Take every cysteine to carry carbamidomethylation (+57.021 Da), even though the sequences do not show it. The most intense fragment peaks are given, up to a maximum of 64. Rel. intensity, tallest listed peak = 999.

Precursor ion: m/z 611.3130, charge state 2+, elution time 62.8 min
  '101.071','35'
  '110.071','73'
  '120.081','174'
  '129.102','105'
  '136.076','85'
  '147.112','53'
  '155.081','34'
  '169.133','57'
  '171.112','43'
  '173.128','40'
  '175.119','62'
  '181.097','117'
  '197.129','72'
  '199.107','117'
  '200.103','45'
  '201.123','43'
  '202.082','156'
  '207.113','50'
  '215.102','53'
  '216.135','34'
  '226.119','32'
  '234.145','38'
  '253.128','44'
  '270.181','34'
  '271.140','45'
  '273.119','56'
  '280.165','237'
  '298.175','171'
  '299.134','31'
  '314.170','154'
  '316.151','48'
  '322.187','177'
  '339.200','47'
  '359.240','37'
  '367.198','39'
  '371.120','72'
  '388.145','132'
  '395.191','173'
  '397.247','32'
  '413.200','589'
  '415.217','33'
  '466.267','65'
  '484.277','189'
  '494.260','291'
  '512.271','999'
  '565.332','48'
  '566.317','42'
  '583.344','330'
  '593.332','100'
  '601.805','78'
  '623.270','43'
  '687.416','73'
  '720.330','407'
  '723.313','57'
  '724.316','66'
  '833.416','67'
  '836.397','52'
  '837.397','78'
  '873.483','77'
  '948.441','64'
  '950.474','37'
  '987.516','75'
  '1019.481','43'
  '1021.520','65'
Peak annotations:
120.081,immonium F
175.119,y1
207.113,a2
359.240,y3
494.260,y9^2
687.416,y6
873.483,y8
987.516,y9
Peptide call: FSNGETNIALR [very likely]
Modified residues: none
Chemical formula: C52H84N16O18
Precursor mass error: -2.9 ppm
Backbone bonds with an ion: 5 of 10
Residues the ladder does not order: F1-S2, G4-E5, T6-I8, A9-L10

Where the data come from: The proteins were cleaved with trypsin. Fragmentation technique: HCD.